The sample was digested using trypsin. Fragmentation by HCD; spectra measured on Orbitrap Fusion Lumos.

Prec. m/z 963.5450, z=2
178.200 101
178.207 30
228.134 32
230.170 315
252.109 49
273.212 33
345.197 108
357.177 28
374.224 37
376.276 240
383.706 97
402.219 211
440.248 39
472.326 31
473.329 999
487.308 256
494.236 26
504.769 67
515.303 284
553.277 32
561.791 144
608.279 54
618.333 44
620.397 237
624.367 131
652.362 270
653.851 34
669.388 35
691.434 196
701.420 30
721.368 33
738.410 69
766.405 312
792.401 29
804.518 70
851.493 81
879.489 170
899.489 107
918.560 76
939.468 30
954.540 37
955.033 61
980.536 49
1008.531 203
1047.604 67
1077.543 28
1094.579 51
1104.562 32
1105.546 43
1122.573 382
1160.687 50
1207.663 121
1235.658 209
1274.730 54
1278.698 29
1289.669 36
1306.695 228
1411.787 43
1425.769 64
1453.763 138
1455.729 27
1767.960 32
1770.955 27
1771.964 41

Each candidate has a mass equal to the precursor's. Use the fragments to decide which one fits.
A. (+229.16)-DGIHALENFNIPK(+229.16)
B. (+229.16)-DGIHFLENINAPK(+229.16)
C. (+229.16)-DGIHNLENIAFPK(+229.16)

C, which is (+229.16)-DGIHNLENIAFPK(+229.16).

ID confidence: almost certain, 99%
Assigned peaks: 376.276 is y1; 473.329 is y2; 620.397 is y3; 691.434 is y4; 804.518 is y5; 918.560 is y6; 1047.604 is y7; 1160.687 is y8; 1274.730 is y9; 1411.787 is y10; 345.197 is b1; 402.219 is b2; 515.303 is b3; 652.362 is b4; 766.405 is b5; 879.489 is b6; 440.248 is b6++; 1008.531 is b7; 504.769 is b7++; 1122.573 is b8; 561.791 is b8++; 1235.658 is b9; 618.333 is b9++; 1306.695 is b10; 653.851 is b10++; 1453.763 is b11; 1104.562 is b8-H2O; 1105.546 is b8-NH3; 553.277 is b8-NH3++; 1289.669 is b10-NH3; 374.224 is a2; 487.308 is a3; 624.367 is a4; 738.410 is a5; 851.493 is a6; 980.536 is a7; 1094.579 is a8; 1207.663 is a9; 1278.698 is a10; 1425.769 is a11; 954.540 is p-H2O++; 955.033 is p-NH3++; 228.134 is internal NL; 252.109 is internal HN; 357.177 is internal NLE; 494.236 is internal HNLE; 230.170 is whole tag